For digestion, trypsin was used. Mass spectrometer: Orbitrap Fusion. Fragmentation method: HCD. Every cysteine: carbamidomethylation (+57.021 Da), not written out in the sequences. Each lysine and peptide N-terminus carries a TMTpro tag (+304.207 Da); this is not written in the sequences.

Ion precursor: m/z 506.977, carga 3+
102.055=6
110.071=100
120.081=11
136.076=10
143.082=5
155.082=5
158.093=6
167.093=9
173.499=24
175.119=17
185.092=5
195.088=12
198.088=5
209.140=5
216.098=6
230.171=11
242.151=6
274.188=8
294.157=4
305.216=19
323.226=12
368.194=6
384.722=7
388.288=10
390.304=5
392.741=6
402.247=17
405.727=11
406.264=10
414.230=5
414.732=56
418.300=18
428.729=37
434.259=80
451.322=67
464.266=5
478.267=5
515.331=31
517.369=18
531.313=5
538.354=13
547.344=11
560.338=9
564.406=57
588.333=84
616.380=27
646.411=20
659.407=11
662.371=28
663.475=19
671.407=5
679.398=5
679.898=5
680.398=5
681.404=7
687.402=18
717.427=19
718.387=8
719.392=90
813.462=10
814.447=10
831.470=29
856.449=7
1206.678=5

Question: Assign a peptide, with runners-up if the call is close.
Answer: ELDGHVLK
How sure: very high, 99%

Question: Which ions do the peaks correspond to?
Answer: E immonium 102.055, H immonium 110.071, int GH-CO 167.093, int GH 195.088, int GHV 294.157, tag ion 305.216, a1 406.264, b5^2 428.729, b1 434.259, y1 451.322, b6^2 478.267, b2 547.344, y2 564.406, b3 662.371, y3 663.475, b4 719.392, b5 856.449